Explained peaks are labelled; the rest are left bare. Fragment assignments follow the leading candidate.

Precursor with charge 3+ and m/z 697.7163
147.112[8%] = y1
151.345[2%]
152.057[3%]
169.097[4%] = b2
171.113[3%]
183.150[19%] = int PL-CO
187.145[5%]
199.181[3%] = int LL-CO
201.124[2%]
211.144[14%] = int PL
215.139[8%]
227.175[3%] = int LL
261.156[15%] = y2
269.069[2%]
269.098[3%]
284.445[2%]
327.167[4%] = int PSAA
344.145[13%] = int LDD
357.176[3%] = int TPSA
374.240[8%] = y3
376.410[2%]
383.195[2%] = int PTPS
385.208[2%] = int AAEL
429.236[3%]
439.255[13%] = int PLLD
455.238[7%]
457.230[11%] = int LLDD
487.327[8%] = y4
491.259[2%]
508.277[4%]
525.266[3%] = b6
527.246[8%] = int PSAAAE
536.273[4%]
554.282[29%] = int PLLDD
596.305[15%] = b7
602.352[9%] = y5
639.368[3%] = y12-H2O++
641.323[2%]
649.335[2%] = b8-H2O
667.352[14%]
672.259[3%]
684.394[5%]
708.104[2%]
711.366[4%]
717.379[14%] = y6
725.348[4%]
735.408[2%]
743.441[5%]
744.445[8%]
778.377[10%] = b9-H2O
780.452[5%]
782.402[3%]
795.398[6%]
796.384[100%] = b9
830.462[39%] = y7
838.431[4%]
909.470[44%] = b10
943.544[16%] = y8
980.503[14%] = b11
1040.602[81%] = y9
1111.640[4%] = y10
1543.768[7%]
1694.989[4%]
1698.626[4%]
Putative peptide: APTPSAAAELAAPLLDDIINK
Confidence in the match: very strong
Formula: C93H155N23O31
Calculated monoisotopic mass: 2090.1259 Da
Error: +0.5 ppm
Share of listed intensity explained: 79%
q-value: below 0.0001
Residues the ladder does not order: A1-P2, T3-A6, A8-E9

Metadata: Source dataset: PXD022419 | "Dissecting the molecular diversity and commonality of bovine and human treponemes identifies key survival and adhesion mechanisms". Experimental condition: organism: Treponema phagedenis; material: cell pellet. Proteolysis: trypsin. Analysis was carried out on Q Exactive.